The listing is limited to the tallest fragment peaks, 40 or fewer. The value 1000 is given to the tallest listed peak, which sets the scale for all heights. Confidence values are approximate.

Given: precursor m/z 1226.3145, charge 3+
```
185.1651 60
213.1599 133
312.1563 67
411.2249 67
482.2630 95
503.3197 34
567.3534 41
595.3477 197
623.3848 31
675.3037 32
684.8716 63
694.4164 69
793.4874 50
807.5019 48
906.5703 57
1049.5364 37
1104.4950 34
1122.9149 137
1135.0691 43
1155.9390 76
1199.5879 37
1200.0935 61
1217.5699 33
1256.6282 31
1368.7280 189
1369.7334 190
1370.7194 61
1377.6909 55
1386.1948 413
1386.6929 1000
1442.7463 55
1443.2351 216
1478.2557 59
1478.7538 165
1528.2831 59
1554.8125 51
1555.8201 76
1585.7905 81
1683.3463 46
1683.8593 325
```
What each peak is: a(2) at 185.1651, b(2) at 213.1599, int. PVD at 312.1563, int. VPVD at 411.2249, int. PVDVA at 482.2630, y(5) at 503.3197, int. PVDVAL at 595.3477, b(6) at 623.3848, int. PYIEGD at 675.3037, y(13)²⁺ at 684.8716, b(8) at 793.4874, b(9) at 906.5703, y(22)²⁺ at 1135.0691, y(23)²⁺ at 1199.5879, y(23)²⁺ M+1 at 1200.0935, y(13) at 1368.7280, y(13) M+1 at 1369.7334, y(26)-NH3²⁺ at 1377.6909, y(26)²⁺ at 1386.1948, y(26)²⁺ M+1 at 1386.6929, y(27)²⁺ at 1442.7463, y(28)²⁺ at 1478.2557, y(28)²⁺ M+1 at 1478.7538, y(14) at 1554.8125, y(14) M+1 at 1555.8201, y(32)²⁺ at 1683.3463
Plausible peptides:
1. LVVPVDVALPYIEGDGTGVDIWPAAQHVFDTALAK 0.90
Modifications: none
Monoisotopic mass: 3675.9188 Da
Precursor error: +0.8 ppm
Share of listed intensity explained: 73%
Bonds covered: 11 of 34
Source protein: Isocitrate dehydrogenase [NADP] (icd2, A0A0D8FUQ2)
Protein positions: 13-47
Residues whose order the peaks leave open: L1-V2, P4-D6, P10-I12, G14-I21, P23-D30, T31-K35

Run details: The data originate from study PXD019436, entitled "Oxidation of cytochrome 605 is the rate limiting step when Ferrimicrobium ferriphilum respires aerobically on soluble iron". Organism(s): Ferrimicrobium acidiphilum DSM 19497. Conditions of this sample: strain: DSM 19497; material: cells. The protein sample was treated with trypsin for digestion. Mass spectrometer: Orbitrap Fusion. Fragmentation method: HCD.